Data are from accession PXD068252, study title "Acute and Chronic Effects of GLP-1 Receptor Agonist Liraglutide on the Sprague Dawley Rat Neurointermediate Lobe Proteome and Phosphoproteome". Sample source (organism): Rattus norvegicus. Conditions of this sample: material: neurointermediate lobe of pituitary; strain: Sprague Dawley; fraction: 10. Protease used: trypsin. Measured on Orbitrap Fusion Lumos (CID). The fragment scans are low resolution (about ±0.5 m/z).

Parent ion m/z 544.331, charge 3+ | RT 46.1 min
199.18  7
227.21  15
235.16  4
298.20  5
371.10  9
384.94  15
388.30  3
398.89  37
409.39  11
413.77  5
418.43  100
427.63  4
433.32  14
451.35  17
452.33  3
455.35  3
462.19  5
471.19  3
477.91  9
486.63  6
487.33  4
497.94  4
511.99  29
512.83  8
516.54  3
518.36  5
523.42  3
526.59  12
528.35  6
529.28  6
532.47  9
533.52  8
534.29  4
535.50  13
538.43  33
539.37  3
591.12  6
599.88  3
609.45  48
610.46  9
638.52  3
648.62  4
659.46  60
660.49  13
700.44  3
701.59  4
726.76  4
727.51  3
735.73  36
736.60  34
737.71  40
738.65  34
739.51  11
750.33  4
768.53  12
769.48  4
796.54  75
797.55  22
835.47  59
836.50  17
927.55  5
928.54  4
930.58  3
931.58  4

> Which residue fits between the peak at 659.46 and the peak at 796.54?
Spacing 137.08 -> histidine (H), residue mass 137.06.

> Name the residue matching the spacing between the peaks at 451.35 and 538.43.
They sit 87.08 apart, and that matches serine (S) (residue mass 87.03).

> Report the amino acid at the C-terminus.
Lysine (K).

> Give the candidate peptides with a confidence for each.
[TMTpro]-QILHPEASK[TMTpro]
How sure: 99%

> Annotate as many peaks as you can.
b4++ = 398.89; y5-H2O++ = 409.39; y5++ = 418.43; b1 = 433.32; y1 = 451.35; y1 M+1 = 452.33; y6-H2O++ = 477.91; b6++ = 511.99; a2 = 518.36; b2-H2O = 528.35; y2 = 538.43; y2 M+1 = 539.37; y8++ = 599.88; y3 = 609.45; y3 M+1 = 610.46; b3 = 659.46; b3 M+1 = 660.49; b4 = 796.54; b4 M+1 = 797.55; y5 = 835.47; y5 M+1 = 836.50

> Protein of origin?
Epithelial splicing regulatory protein 1 (Esrp1, B2RYD2), residues 116 to 124.

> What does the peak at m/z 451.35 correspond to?
That's y1 at m/z 451.35, in other words the last residue (K), charge 1+.

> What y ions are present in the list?
y1, y2, y3, y5 and y8.